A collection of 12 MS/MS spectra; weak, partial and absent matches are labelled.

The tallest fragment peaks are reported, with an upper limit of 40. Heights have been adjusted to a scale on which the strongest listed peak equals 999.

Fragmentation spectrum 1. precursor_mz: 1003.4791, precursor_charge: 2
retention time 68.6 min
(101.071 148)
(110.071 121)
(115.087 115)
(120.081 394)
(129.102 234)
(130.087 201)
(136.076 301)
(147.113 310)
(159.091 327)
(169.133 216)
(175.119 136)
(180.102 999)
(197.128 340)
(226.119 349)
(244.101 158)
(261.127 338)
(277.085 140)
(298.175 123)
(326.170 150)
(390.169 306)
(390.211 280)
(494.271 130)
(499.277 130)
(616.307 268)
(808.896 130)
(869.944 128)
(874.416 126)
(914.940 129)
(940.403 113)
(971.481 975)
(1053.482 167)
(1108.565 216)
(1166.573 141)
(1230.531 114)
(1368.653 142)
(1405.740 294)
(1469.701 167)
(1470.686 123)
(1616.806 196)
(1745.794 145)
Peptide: IM(+15.99)EFTTTLLNTSPEGWK and a sodium ion in place of a proton (+21.982 Da), position not fixed by the fragments
Est. probability: 90%
Protein: DNA-dependent protein kinase catalytic subunit (PRKDC, P78527)
Position in protein: 1341-1357
Annotation:
ion	m/z
F immonium	120.081
y1-H2O	129.102
y1-NH3	130.087
y1	147.113
W immonium	159.091
b2-CH4SO	197.128
b2	261.127
b3-CH4SO	326.170
b3	390.169
y3	390.211
y14 2+	808.896
y8	940.403
parent-CH4SO 2+	971.481
y9	1053.482
y10	1166.573
b12	1368.653
y13	1469.701
y14	1616.806
y15	1745.794

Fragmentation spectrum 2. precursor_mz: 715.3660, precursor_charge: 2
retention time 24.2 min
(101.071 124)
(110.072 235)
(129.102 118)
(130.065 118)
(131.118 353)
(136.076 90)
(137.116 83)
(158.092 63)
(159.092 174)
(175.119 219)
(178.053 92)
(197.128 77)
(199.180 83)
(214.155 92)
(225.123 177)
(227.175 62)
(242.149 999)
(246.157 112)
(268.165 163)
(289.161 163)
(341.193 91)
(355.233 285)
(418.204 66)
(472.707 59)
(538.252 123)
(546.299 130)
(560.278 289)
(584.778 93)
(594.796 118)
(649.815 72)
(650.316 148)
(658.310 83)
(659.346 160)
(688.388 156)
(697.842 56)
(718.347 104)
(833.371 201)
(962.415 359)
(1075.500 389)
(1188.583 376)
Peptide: LQLLEDD(+57.02)KENR
Est. probability: 70%
Annotation:
ion	m/z
Q immonium	101.071
y1-NH3	158.092
y1	175.119
int. LL-CO	199.180
a2	214.155
b2-NH3	225.123
int. LL	227.175
b2	242.149
y2	289.161
b3	355.233
y3	418.204
y7-H2O 2+	472.707
y8 2+	538.252
y4	546.299
y9 2+	594.796
y10-H2O 2+	649.815
y10-NH3 2+	650.316
y5	718.347
y6	833.371
y7	962.415
y8	1075.500
y9	1188.583

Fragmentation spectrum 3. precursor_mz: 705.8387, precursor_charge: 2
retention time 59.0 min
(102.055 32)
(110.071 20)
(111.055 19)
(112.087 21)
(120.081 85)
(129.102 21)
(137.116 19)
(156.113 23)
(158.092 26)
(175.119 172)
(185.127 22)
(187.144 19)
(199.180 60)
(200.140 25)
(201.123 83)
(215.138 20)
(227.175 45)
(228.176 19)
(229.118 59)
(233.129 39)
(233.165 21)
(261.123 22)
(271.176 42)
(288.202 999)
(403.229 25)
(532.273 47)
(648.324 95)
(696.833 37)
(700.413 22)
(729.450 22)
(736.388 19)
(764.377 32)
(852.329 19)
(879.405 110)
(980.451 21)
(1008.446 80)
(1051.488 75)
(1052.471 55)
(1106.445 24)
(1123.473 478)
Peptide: DIISIAEDEDLR and a sodium ion in place of a proton (+21.982 Da), position not fixed by the fragments
Est. probability: 90%
Protein: X-ray repair cross-complementing protein 6 (XRCC6, P12956)
Position in protein: 219-230
Annotation:
ion	m/z
E immonium	102.055
R-NH3 immonium	112.087
y1-NH3	158.092
y1	175.119
int. IA	185.127
int. II-CO	199.180
a2	201.123
int. II	227.175
b2	229.118
y2-NH3	271.176
y2	288.202
y3	403.229
y4	532.273
y11 2+	648.324
parent-H2O 2+	696.833
a7	736.388
b7	764.377
y7-NH3	852.329
b8	879.405
a9	980.451
b9	1008.446
b10	1123.473

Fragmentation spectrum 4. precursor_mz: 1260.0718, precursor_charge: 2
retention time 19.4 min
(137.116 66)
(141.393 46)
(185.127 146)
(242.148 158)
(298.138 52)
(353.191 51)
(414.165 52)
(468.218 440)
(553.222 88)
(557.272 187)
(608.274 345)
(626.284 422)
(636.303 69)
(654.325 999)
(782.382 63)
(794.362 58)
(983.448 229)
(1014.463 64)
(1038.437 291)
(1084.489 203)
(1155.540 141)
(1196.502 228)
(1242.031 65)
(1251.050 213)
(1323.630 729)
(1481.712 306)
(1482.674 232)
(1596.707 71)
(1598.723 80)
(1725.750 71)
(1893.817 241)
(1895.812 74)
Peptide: K(+8.01)SEDGTPAEDGTPAATGGSQPPSMGR(+10.01)
Est. probability: 99%
Modifications: a heavy SILAC label on K1 and a heavy SILAC label on R26
Protein: Myb-binding protein 1A (MYBBP1A, Q9BQG0)
Position in protein: 1185-1210
Annotation:
ion	m/z
y1	185.127
y2	242.148
int. PAE	298.138
b3	353.191
b4	468.218
y5	557.272
b6-H2O	608.274
b6	626.284
y6	654.325
y7	782.382
b8	794.362
y10	983.448
b10	1038.437
y11	1084.489
y12	1155.540
b12	1196.502
parent-H2O 2+	1251.050
y14	1323.630
y16	1481.712
y17	1596.707
y18	1725.750

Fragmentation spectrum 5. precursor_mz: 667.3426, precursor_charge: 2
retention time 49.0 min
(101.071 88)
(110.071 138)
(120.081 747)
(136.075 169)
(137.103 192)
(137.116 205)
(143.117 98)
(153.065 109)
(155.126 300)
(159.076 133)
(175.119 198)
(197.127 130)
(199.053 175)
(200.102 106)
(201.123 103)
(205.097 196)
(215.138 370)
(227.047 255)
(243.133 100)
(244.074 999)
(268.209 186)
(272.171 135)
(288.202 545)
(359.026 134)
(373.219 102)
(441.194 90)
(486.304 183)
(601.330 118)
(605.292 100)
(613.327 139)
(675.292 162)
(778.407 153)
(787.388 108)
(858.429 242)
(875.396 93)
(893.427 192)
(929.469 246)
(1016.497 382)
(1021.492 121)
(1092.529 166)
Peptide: FGLSAAE(+57.02)DITPR
Est. probability: 70%
Annotation:
ion	m/z
F immonium	120.081
y1	175.119
b2	205.097
y2	272.171
y3	373.219
y4	486.304
y5	601.330
y6	787.388
y7	858.429
y8	929.469
y9	1016.497

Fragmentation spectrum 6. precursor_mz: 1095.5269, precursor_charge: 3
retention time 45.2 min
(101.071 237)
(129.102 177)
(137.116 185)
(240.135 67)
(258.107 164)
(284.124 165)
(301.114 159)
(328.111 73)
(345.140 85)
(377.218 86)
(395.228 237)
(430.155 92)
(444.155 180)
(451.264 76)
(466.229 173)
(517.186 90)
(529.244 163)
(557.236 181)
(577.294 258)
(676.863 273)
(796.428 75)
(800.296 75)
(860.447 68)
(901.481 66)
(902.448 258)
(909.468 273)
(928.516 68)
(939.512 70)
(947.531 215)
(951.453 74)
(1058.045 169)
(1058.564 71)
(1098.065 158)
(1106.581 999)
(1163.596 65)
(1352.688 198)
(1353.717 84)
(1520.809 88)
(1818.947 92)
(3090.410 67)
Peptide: GDQESPDAC(+57.02)LPPTVPEAPAPPQKPLN(+0.98)SQSQK
Est. probability: 85%
Modifications: carbamidomethylation on C9 and deamidation on N26
Protein: Mediator of DNA damage checkpoint protein 1 (MDC1, Q14676)
Position in protein: 1029-1059
Annotation:
ion	m/z
Q immonium	101.071
y1-H2O	129.102
int. APA	240.135
int. QE	258.107
int. PDA	284.124
b3	301.114
int. QES	345.140
int. PPTV	395.228
b4	430.155
int. PDAC(+57.02)	444.155
int. PPQK	451.264
int. PEAPA	466.229
b5	517.186
int. PDAC(+57.02)L	557.236
y5	577.294
y12 2+	676.863
y15 2+	796.428
b8	800.296
y8	902.448
y17 2+	909.468
y20 2+	1058.045
y21-NH3 2+	1098.065
y21 2+	1106.581
y14	1520.809

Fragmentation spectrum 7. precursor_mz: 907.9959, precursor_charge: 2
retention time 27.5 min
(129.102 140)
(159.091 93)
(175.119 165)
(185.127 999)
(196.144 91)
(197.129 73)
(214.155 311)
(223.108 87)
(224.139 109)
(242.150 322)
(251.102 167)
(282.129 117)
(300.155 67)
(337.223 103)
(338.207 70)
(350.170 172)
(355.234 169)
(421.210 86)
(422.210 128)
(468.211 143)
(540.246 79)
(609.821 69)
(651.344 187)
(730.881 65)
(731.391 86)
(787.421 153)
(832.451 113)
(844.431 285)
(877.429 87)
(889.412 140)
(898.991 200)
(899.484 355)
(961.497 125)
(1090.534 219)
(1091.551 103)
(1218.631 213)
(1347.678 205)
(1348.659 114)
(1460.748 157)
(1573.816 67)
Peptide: QIILEKEETEE(+57.02)LKR
Est. probability: 30%
Other candidates: QIILEKEETE(+57.02)ELKR - 30%; QIILEKEETEELK(+57.02)R - 10%
The site of the modification is ambiguous.
Annotation (best match):
ion	m/z
y1	175.119
a2	214.155
b2-H2O	224.139
b2	242.150
int. E(+57.02)L	300.155
b3-H2O	337.223
b3-NH3	338.207
b3	355.234
y9 2+	609.821
y11 2+	730.881
y12 2+	787.421
y6	832.451
parent-H2O 2+	898.991
parent-NH3 2+	899.484
y7	961.497
y8	1090.534
y9	1218.631
y10	1347.678
y11	1460.748

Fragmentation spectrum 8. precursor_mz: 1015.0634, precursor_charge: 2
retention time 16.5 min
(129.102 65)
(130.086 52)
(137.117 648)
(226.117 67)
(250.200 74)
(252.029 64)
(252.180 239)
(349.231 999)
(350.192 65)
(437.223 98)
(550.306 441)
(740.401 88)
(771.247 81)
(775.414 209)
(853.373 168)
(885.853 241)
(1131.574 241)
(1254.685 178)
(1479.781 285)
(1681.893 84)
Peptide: LK(+8.01)GQDPGAPQLQSESK(+8.01)PPK(+8.01)
Est. probability: 90%
Modifications: a heavy SILAC label on K2, a heavy SILAC label on K16 and a heavy SILAC label on K19
Protein: G patch domain-containing protein 4 (GPATCH4, Q5T3I0)
Position in protein: 185-203
Annotation:
ion	m/z
y1-H2O	137.117
int. PQ	226.117
b2	250.200
y2	252.180
y3	349.231
int. K(+8.01)GQD	437.223
b5	550.306
y14 2+	740.401
b8	775.414
y11	1254.685

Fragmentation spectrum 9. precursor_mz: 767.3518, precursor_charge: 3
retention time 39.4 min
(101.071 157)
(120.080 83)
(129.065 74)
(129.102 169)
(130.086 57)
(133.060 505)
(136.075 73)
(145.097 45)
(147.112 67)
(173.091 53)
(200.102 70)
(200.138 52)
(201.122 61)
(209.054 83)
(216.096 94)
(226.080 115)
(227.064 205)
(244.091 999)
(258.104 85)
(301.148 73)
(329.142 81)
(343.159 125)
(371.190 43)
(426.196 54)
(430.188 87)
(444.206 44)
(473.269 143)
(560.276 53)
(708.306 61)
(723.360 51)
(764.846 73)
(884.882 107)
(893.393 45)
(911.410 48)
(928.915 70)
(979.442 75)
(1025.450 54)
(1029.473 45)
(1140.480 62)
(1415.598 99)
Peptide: DQVTAQEIFQDNH(+57.02)EDGPTAK
Est. probability: 25%
Other candidates: DQVTAQEIFQDNHED(+57.02)GPTAK - 25%; DQVTAQEIFQDNHE(+57.02)DGPTAK - 20%
The site of the modification is ambiguous.
Annotation (best match):
ion	m/z
Q immonium	101.071
F immonium	120.080
y1-H2O	129.102
y1-NH3	130.086
int. TA-CO	145.097
y1	147.112
int. TA	173.091
int. AQ	200.102
y2-H2O	200.138
y2-NH3	201.122
a2	216.096
b2-H2O	226.080
b2-NH3	227.064
b2	244.091
int. QE	258.104
int. TAQ	301.148
int. AQE	329.142
b3	343.159
int. QEI	371.190
b4-H2O	426.196
int. TAQE	430.188
b4	444.206
y5	473.269
y12 2+	708.306
y13 2+	764.846
y15-NH3 2+	884.882
y15 2+	893.393
y8	911.410
y16 2+	928.915
y17 2+	979.442
y9	1025.450
y10	1140.480
y12	1415.598

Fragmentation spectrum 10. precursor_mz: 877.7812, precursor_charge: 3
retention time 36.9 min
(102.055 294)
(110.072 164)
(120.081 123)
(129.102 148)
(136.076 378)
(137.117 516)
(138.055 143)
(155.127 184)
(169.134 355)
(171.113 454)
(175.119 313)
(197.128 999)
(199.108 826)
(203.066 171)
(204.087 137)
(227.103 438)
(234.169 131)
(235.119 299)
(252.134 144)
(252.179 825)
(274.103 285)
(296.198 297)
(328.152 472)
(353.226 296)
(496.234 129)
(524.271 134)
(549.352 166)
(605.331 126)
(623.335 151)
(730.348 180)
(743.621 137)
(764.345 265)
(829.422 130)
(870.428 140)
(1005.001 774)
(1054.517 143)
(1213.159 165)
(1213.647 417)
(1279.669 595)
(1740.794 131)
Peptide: TPEPVVPTAPEPHPTTSTDQPVTPK(+8.01)
Est. probability: 90%
Modifications: a heavy SILAC label on K25
Protein: Mediator of DNA damage checkpoint protein 1 (MDC1, Q14676)
Position in protein: 1608-1632
Annotation:
ion	m/z
E immonium	102.055
H immonium	110.072
y1-H2O	137.117
y1	155.127
int. PV-CO	169.134
a2	171.113
int. PV	197.128
b2	199.108
int. PE	227.103
y2-H2O	234.169
int. PH	235.119
y2	252.179
int. PVV	296.198
b3	328.152
y3	353.226
b5	524.271
y5	549.352
b6-H2O	605.331
b6	623.335
y16 2+	870.428
y19 2+	1005.001
y12	1279.669

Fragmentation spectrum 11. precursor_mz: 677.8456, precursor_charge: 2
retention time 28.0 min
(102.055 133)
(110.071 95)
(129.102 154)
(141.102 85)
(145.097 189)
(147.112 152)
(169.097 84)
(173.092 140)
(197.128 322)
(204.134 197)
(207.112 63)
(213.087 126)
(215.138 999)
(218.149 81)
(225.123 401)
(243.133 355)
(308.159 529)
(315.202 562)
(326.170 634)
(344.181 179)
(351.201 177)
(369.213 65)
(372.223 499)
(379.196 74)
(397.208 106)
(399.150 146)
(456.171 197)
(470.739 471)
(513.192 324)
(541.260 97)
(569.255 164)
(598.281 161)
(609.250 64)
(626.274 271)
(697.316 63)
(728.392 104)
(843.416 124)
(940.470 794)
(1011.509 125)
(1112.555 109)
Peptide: ELTAPDE(+57.02)NIPAK
Est. probability: 65%
Annotation:
ion	m/z
a1	102.055
y1-H2O	129.102
int. AP-CO	141.102
int. TA-CO	145.097
y1	147.112
int. AP	169.097
int. TA	173.092
int. PD	213.087
a2	215.138
y2	218.149
b2-H2O	225.123
b2	243.133
y3	315.202
b3-H2O	326.170
b3	344.181
b4-H2O	397.208
int. PDE(+57.02)	399.150
y8 2+	470.739
int. PDE(+57.02)N	513.192
int. PDE(+57.02)NI	626.274
y6	728.392
y7	843.416
y8	940.470
y9	1011.509
y10	1112.555

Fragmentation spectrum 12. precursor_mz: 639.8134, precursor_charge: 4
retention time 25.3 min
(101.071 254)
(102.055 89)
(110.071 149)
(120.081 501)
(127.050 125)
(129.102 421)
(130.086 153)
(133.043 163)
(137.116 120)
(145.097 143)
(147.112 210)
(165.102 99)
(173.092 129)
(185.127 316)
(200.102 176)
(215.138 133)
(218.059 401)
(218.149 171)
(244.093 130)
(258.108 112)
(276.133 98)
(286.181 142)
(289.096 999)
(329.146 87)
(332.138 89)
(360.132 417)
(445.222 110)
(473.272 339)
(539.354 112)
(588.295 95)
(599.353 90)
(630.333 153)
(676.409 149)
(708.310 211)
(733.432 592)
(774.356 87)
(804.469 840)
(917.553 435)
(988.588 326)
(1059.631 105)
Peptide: KKDQVTAQEIFQDNHE(+57.02)DGPTAK
Est. probability: 25%
Annotation:
ion	m/z
Q immonium	101.071
E immonium	102.055
H immonium	110.071
F immonium	120.081
b2 2+	129.102
y1-NH3	130.086
y1	147.112
y2	218.149
int. AQE	329.146
y5	473.272
y6	588.295
b5	599.353
y12 2+	708.310
y7	774.356

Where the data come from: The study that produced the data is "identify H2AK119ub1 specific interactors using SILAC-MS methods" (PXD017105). The biological material was derived from Homo sapiens. The protein sample was treated with trypsin for digestion. Instrument: Q Exactive, HCD.